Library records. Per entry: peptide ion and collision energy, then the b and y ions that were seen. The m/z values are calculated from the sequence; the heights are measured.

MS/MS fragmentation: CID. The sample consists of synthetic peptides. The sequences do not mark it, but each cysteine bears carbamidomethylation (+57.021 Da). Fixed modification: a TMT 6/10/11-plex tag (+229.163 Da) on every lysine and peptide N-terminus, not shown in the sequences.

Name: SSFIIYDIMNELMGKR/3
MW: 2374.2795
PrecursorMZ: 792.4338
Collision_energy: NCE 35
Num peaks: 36
295.20 10 y3++
317.20 40 b1
360.72 20 y4++
404.23 60 b2
417.27 180 y5++
481.79 30 y6++
532.38 20 y2
538.81 60 y7++
551.30 190 b3
589.40 90 y3
604.33 110 y8++
660.87 999 y9++
664.39 360 b4
718.38 100 y10++
720.44 110 y4
777.47 380 b5
799.92 70 y11++
833.52 100 y5
856.46 130 y12++
913.00 210 y13++
940.53 80 b6
962.57 40 y6
986.53 160 y14++
1030.05 80 y15++
1055.56 659 b7
1076.61 140 y7
1101.09 370 b15++
1168.65 110 b8
1207.65 90 y8
1299.69 40 b9
1320.73 40 y9
1413.73 10 b10
1435.76 40 y10
1542.77 50 b11
1598.82 50 y11
1711.91 10 y12

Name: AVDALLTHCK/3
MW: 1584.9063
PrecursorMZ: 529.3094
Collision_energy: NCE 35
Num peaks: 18
301.21 10 b1
337.19 10 y3++
376.28 270 y1
387.71 260 y4++
400.28 20 b2
500.79 20 y6++
515.30 350 b3
536.31 999 y2
586.34 170 b4
593.83 10 y8++
605.83 90 b9++
643.36 20 y9++
673.37 340 y3
699.42 430 b5
774.41 160 y4
812.51 250 b6
887.50 20 y5
913.56 190 b7

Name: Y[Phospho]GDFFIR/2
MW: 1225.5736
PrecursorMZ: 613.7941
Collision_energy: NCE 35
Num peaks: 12
175.12 20 y1
288.20 50 y2
435.27 70 y3
473.20 20 b1
530.22 10 b2
582.34 999 y4
645.25 959 b3
697.37 10 y5
754.39 30 y6
792.32 150 b4
939.39 270 b5
1052.47 230 b6

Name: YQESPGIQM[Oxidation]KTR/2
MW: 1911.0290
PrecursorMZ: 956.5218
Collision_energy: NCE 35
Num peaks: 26
393.23 217 b1
521.29 229 b2
539.82 24 y7++
588.34 24 y8++
631.86 180 y9++
633.42 96 y3
650.33 999 b3
696.38 48 y10++
737.37 831 b4
760.41 36 y11++
780.46 60 y4
818.94 36 b10++
834.42 36 b5
869.47 48 b11++
891.44 144 b6
908.52 132 y5
1004.53 180 b7
1021.60 24 y6
1078.62 24 y7
1132.58 144 b8
1175.68 421 y8
1262.71 421 y9
1391.75 60 y10
1519.81 96 y11
1636.88 12 b10
1737.92 36 b11

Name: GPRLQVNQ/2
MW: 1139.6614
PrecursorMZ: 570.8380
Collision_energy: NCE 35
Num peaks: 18
261.12 110 y2
287.19 160 b1
327.22 30 b4++
360.19 50 y3
379.22 230 y6++
384.24 30 b2
391.25 90 b5++
440.78 180 b6++
488.25 50 y4
497.80 999 b7++
540.35 250 b3
601.33 10 y5
653.43 60 b4
757.43 60 y6
781.49 80 b5
854.48 130 y7
880.56 110 b6
994.60 90 b7

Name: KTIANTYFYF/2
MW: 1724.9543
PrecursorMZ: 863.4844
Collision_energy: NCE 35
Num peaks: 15
329.15 30 y2
493.82 60 b5++
544.35 200 b6++
587.43 30 b1
625.88 519 b7++
688.48 20 b2
699.41 999 b8++
780.94 500 b9++
801.56 50 b3
854.37 60 y6
872.60 40 b4
986.64 40 b5
1087.69 50 b6
1250.75 80 b7
1397.82 50 b8

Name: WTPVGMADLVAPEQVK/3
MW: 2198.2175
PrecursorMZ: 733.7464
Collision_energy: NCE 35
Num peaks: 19
376.28 207 y1
415.25 378 y5++
416.25 37 b1
450.77 256 y6++
475.34 122 y2
517.30 37 b2
603.40 85 y3
649.88 37 y10++
713.42 73 b4
715.40 61 y11++
770.44 24 b5
829.50 999 y5
900.54 414 y6
901.48 231 b6
999.60 49 y7
1087.54 110 b8
1200.63 37 b9
1299.70 73 b10
1370.73 134 b11